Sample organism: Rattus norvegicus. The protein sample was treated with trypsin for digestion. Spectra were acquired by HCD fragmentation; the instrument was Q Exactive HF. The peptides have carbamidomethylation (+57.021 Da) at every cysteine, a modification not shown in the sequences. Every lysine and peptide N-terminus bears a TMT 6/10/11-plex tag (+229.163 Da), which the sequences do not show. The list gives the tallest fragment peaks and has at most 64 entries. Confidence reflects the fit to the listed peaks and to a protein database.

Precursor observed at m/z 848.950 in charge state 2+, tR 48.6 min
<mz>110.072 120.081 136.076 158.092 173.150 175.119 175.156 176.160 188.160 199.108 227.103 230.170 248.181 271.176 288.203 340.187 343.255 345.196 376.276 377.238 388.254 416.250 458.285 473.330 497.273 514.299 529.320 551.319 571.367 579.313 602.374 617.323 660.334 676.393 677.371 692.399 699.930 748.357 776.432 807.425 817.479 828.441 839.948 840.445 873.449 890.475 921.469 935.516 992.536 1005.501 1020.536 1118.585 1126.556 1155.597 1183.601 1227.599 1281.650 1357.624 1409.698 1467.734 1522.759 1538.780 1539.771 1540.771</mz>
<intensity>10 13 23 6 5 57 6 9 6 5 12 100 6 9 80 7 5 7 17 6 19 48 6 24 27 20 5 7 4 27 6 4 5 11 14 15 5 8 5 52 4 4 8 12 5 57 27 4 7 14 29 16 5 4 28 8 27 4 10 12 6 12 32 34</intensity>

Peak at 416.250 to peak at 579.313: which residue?
Gap of 163.063 observed, consistent with residue mass 163.063 for tyrosine (Y).

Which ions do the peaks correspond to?
- y1, 175.119
- y2, 288.203
- y4, 514.299
- y6, 776.432
- y7, 890.475
- y8, 1005.501
- y9, 1118.585
- y10, 1281.650
- b1, 416.250
- b2, 579.313
- b3, 692.399
- b4, 807.425
- b5, 921.469
- b6, 1020.536
- b7, 1183.601
- b9, 1409.698
- y1-NH3, 158.092
- y2-NH3, 271.176
- y4-NH3, 497.273
- y5-NH3, 660.334
- y7-NH3, 873.449
- a1, 388.254
- a2, 551.319
- a6, 992.536
- prec-H2O²⁺, 839.948
- PE-CO internal, 199.108
- PE internal, 227.103
- PEL internal, 340.187
- imm Y, 136.076
- tag ion, 230.170
- prec-H2O²⁺ M+1, 840.445

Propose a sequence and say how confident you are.
  WYLDNVYPELR (0.99)

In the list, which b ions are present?
b1, b2, b3, b4, b5, b6, b7 and b9.

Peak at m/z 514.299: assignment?
m/z 514.299 corresponds to y4, i.e. the last 4 residues (PELR), charge 1+.

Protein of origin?
Polypeptide N-acetylgalactosaminyltransferase (Galnt2, D3ZFD2), residues 505 to 515.